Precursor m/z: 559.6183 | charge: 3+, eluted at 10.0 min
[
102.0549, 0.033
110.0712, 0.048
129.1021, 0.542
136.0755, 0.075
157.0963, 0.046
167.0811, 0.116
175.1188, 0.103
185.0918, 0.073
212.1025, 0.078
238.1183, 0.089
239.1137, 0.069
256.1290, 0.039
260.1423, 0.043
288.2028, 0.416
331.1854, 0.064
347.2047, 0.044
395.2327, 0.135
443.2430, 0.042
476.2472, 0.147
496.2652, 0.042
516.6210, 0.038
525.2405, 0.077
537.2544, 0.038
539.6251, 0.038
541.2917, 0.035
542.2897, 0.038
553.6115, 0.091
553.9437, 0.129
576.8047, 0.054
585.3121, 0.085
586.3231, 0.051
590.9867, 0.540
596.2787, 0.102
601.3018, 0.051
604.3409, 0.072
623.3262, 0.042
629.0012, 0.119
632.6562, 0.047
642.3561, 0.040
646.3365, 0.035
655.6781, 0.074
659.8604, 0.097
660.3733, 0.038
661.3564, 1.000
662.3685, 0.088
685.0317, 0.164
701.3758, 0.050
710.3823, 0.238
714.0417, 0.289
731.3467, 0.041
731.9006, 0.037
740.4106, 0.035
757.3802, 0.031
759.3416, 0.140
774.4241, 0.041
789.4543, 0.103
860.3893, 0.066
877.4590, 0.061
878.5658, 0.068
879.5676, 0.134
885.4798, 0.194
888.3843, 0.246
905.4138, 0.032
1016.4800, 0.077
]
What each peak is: imm. E (102.0549), imm. Y (136.0755), y1 (175.1188), y6++ (331.1854), y3 (347.2047), y7++ (395.2327), y4 (476.2472), b5 (525.2405), b10++ (537.2544), precursor-H2O+++ (553.6115), precursor-NH3+++ (553.9437), y10++ (576.8047), b6 (596.2787), b11++ (601.3018), y5 (604.3409), y6 (661.3564), a7 (731.3467), b7 (759.3416), y7 (789.4543), a8 (860.3893), b8 (888.3843), b9 (1016.4800)
What it could be:
  [-17.0265]-QAARDAYEKGKETAR (almost certain)
Formula: C70H113N23O25 | Precursor mass error: +3.1 ppm | Intensity explained: 40% | Backbone bonds with an ion: 9 of 14 | Protein match: Late embryogenesis abundant protein (Amuc_0882, B2UQI0) | Protein's organism: Akkermansia muciniphila | Observed mass: 1675.833 Da | Order not shown by the fragments: Q1-D5, T13-A14

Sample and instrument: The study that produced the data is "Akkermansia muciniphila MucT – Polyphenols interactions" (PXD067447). Organism of origin: Akkermansia muciniphila ATCC BAA-835. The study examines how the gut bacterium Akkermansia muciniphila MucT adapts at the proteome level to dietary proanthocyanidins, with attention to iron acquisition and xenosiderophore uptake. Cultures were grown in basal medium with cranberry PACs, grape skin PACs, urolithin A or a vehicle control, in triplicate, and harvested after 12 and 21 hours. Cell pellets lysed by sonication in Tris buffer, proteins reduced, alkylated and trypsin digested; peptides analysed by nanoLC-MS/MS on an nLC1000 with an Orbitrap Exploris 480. Sample conditions: strain: MucT (ATCC BAA-835); material: cells; medium: basal medium; treatment: vehicle control; time: 21 h. Proteolysis was carried out with trypsin. How were the spectra acquired? On Orbitrap Exploris 480, using HCD.